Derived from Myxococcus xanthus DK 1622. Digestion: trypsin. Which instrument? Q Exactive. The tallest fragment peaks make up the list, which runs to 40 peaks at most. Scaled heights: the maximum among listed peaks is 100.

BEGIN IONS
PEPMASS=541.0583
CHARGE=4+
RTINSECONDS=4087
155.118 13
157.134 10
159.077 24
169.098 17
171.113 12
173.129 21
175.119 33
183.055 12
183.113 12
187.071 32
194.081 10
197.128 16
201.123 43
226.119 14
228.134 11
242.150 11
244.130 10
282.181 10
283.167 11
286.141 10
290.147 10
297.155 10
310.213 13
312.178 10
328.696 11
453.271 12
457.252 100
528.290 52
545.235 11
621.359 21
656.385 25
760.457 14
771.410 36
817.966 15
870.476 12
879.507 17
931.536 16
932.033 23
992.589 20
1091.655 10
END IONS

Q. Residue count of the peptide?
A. Residue count: 21.

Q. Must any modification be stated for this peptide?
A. No, there is none to report.

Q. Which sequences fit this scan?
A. {"ADLGGIDLRPGLLVDKAPGQR": 0.99}

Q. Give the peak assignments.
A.
- 159.077: a2
- 169.098: int(AP)
- 171.113: int(LG)
- 175.119: y1
- 187.071: b2
- 226.119: int(APG)
- 228.134: int(LGG)
- 244.130: int(DK)
- 286.141: int(DLG)
- 328.696: y6 2+
- 457.252: y4
- 528.290: y5
- 621.359: y18 3+
- 656.385: y6
- 760.457: y14 2+
- 771.410: y7
- 817.966: y15 2+
- 870.476: y8
- 931.536: y18 2+
- 932.033: y18 2+ isotope

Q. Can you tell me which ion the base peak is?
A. The ion y4 accounts for m/z 457.252: the last 4 residues (PGQR), charge 1+.

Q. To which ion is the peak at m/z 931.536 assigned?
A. m/z 931.536 is y18 2+: the last 18 residues (GGIDLRPGLLVDKAPGQR), charge 2+.

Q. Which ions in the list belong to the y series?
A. y1, y4, y5, y6, y7, y8, y14, y15 and y18.